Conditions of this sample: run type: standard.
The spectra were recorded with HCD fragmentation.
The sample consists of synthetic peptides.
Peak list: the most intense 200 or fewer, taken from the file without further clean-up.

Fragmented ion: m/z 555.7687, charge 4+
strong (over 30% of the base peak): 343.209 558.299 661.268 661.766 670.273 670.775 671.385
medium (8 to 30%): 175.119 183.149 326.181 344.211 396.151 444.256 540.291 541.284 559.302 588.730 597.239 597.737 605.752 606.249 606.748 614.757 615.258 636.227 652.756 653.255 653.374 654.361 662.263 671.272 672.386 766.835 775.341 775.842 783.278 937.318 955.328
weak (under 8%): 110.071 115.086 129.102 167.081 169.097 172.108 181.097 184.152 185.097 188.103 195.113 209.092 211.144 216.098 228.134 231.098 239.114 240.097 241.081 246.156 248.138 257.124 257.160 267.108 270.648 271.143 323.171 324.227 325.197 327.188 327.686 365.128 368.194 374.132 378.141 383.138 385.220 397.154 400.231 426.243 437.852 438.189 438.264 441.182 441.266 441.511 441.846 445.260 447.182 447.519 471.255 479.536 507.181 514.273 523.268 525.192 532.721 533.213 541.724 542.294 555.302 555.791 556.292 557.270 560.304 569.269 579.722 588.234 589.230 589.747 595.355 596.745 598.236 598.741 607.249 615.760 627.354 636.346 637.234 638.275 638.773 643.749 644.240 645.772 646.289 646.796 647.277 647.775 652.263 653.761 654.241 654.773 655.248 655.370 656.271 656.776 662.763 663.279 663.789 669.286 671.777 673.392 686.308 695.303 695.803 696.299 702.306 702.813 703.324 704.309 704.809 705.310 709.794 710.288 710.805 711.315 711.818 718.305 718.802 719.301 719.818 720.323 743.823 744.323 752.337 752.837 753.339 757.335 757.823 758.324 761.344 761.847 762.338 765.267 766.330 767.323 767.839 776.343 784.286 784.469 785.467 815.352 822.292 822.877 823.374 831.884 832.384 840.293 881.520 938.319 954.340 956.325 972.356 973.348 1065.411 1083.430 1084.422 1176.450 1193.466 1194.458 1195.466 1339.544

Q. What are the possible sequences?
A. EEHEEEGDKQQPLLNTPAR, secure, 99%

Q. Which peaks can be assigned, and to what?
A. 110.07 (immonium H), 169.10 (internal PA), 172.11 (y3 2+), 175.12 (y1), 183.15 (internal PL-CO), 184.15 (internal PL-CO iso1), 188.10 (internal NT-CO), 211.14 (internal PL), 216.10 (internal NT), 228.13 (internal LN), 231.10 (a2), 239.11 (internal EH-CO), 241.08 (b2-H2O), 246.16 (y2), 257.12 (internal QQ), 257.16 (internal KQ), 267.11 (internal EH), 270.65 (y5-H2O 2+), 271.14 (y5-NH3 2+), 324.23 (internal PLL), 325.20 (y3-H2O), 326.18 (y3-NH3), 327.19 (y3-NH3 iso1), 327.69 (y6-NH3 2+), 343.21 (y3), 344.21 (y3 iso1), 378.14 (b3-H2O), 383.14 (b6-H2O 2+), 385.22 (internal KQQ), 396.15 (b3), 397.15 (b3 iso1), 426.24 (y4-H2O), 441.27 (y8 2+), 444.26 (y4), 445.26 (y4 iso1), 447.18 (b11 3+), 447.52 (b11 3+ iso1), 479.54 (b12 3+), 507.18 (b4-H2O), 525.19 (b4), 533.21 (b9-H2O 2+), 540.29 (y5-H2O), 558.30 (y5), 559.30 (y5 iso1), 560.30 (y5 iso2), 597.24 (b10-H2O 2+), 597.74 (b10-H2O 2+ iso1), 598.24 (b10-H2O 2+ iso2), 598.74 (b10-H2O 2+ iso3), 606.25 (b10 2+), 606.75 (b10 2+ iso1), 607.25 (b10 2+ iso2), 636.23 (b5-H2O), 637.23 (b5-H2O iso1), 653.37 (y6-H2O), 654.24 (b5), 654.36 (y6-NH3), 655.25 (b5 iso1), 655.37 (y6-NH3 iso1), 661.27 (b11-H2O 2+), 661.77 (b11-NH3 2+), 662.26 (b11-NH3 2+ iso1), 662.76 (b11-NH3 2+ iso2), 670.27 (b11 2+), 670.78 (b11 2+ iso1), 671.27 (b11 2+ iso2), 671.39 (y6), 671.78 (b11 2+ iso3), 672.39 (y6 iso1), 673.39 (y6 iso2), 709.79 (b12-H2O 2+), 710.29 (b12-NH3 2+), 718.80 (b12 2+), 719.30 (b12 2+ iso1), 765.27 (b6-H2O), 766.33 (b13-H2O 2+), 766.84 (b13-NH3 2+), 775.34 (b13 2+), 775.84 (b13 2+ iso1), 776.34 (b13 2+ iso2), 783.28 (b6), 784.29 (b6 iso1), 784.47 (y7), 785.47 (y7 iso1), 822.29 (b7-H2O), 822.88 (b14-H2O 2+), 823.37 (b14-H2O 2+ iso1), 831.88 (b14 2+), 832.38 (b14 2+ iso1), 840.29 (b7), 881.52 (y8), 937.32 (b8-H2O), 938.32 (b8-H2O iso1), 955.33 (b8), 956.33 (b8 iso1), 1065.41 (b9-H2O), 1083.43 (b9), 1193.47 (b10-H2O), 1194.46 (b10-NH3), 1195.47 (b10-NH3 iso1), 1339.54 (b11)

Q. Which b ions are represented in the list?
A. b3, b4, b5, b6, b7, b8, b9, b10, b11, b12, b13 and b14.

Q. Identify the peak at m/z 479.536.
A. The peak at m/z 479.536 comes from b12 3+, that is, the first 12 residues (EEHEEEGDKQQP), charge 3+.

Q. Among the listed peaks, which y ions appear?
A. y1, y2, y3, y4, y5, y6, y7 and y8.